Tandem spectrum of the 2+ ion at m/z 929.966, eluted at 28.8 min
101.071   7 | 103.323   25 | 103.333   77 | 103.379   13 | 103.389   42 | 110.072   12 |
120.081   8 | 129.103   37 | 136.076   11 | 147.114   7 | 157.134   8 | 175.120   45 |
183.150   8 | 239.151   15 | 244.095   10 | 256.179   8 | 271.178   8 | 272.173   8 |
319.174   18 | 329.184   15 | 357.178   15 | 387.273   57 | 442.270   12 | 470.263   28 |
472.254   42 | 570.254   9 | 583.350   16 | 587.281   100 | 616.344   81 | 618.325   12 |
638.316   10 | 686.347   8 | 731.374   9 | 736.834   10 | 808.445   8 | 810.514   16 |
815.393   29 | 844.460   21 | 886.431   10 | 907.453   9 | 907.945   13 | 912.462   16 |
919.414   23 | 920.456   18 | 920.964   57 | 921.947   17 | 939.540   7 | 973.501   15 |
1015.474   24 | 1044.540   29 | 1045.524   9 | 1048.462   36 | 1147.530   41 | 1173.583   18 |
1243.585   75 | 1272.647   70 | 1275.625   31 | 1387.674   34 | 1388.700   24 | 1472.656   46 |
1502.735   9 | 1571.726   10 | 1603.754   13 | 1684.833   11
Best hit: VRTDDVEAELDNDVLR [99%]
Backbone bonds with an ion: 12 of 15; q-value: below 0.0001; Protein match: Heat shock protein, Hsp20 family (DVU_1471, Q72C13); Protein's organism: Nitratidesulfovibrio vulgaris; Neutral mass: 1857.917 Da; Order not shown by the fragments: V1-R2, T3-D4, N12-D13
Annotation:
y1+: 175.120
y3+: 387.273
y5+: 616.344
y6+: 731.374
y7+: 844.460
y8+: 973.501
y9+: 1044.540
y10+: 1173.583
y11+: 1272.647
y12+: 1387.674
y14+: 1603.754
b2+: 256.179
b4+: 472.254
b5+: 587.281
b6+: 686.347
b7+: 815.393
b8+: 886.431
b9+: 1015.474
b11+: 1243.585
b13+: 1472.656
b13++: 736.834
b14+: 1571.726
y2-NH3+: 271.178
b2-NH3+: 239.151
b5-NH3+: 570.254
parent-H2O++: 920.964
Probable second peptide in the scan: AGDILLKVEGEDIADSGR/2 at m/z 929.49, with b3+ 244.095, y3+ 319.174, b4+ 357.178, b5+ 470.263, b6+ 583.350, y6+ 618.325, b8+ 810.514, y9+ 919.414, y10+ 1048.462, y11+ 1147.530, y12+ 1275.625, y13+ 1388.700

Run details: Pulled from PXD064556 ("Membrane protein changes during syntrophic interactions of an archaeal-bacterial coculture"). Species in the dataset: Nitratidesulfovibrio vulgaris str. Hildenborough and Methanococcus maripaludis S2. Recorded for this sample: material: whole cells; medium: CCMA medium, anaerobic, 37 °C; time: stationary phase. The proteins underwent trypsin digestion. Measured on Orbitrap Exploris 480 (HCD).